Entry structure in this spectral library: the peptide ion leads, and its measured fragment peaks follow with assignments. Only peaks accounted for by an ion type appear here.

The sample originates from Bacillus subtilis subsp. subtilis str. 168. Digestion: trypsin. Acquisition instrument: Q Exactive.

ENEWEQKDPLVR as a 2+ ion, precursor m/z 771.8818
```text
102.056 6 a1
159.092 17 imm W
175.119 18 y1
216.100 2 a2
226.083 11 b2-H2O
227.066 1 b2-NH3
244.093 10 b2
257.162 4 y2-NH3
258.108 1 internal-EQ
288.137 2 internal-EW-CO
298.116 2 internal-EW-H2O
316.131 5 internal-EW
355.123 4 b3-H2O
373.135 16 b3
484.324 100 y4
541.206 4 b4-H2O
559.210 3 b4
599.354 11 y5
688.251 3 b5
727.450 4 y6
855.502 12 y7
984.541 13 y8
1041.423 8 b8-H2O
1059.435 6 b8
1170.626 4 y9
1368.623 2 b11
```
ID confidence: 0.99

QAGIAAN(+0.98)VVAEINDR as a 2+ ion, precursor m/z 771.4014
```text
101.071 7 a1
172.108 23 a2
175.119 42 y1
182.092 21 b2-H2O
200.103 66 b2
239.113 11 b3-H2O
257.124 37 b3
342.214 20 a4
352.199 15 b4-H2O
353.181 42 b4-NH3
370.210 9 b4
424.218 37 b5-NH3
517.276 16 y4
717.350 21 y6
816.420 66 y7
915.492 56 y8
1030.515 100 y9
1101.561 50 y10
1172.586 75 y11
1342.688 23 y13
```
ID confidence: 0.99

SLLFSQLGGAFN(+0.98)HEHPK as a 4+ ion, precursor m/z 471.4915
```text
101.072 10 imm Q
102.056 3 imm E
110.072 7 imm H
120.081 100 imm F
129.066 6 internal-GA
129.102 24 y1-H2O
130.087 12 y1-NH3
147.114 27 y1
171.113 5 internal-LG
173.129 88 a2
186.088 9 internal-GGA
201.124 54 b2
216.099 7 internal-SQ
226.155 8 y2-H2O
228.136 9 internal-LGG
233.166 23 internal-LF-CO
244.166 66 y2
261.161 10 internal-LF
267.111 3 internal-HE
314.208 18 b3
324.168 5 y5++
381.226 9 y3
381.680 13 y6++
404.168 3 internal-HEH
446.208 3 y7-H2O++
455.216 16 y7++
461.280 6 b4
519.249 6 y9++
538.751 8 y10-H2O++
647.331 12 y5
744.343 7 y6-H2O
1094.505 27 y10
```
ID confidence: 0.99

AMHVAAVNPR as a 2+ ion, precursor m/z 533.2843
```text
110.072 78 imm H
158.093 2 y1-NH3
175.091 9 a2
175.119 9 y1
209.139 30 internal-HV-CO
212.104 2 internal-NP
237.135 22 internal-HV
255.145 12 y2-NH3
269.107 5 internal-MH
272.173 7 y2
322.134 17 b3-H2O
340.144 64 b3
369.189 6 y3-NH3
411.220 3 a4
439.213 8 b4
485.287 5 y4
510.255 2 b5
556.323 14 y5
581.287 6 b6
627.358 100 y6
726.427 56 y7
863.484 29 y8
```
ID confidence: 0.99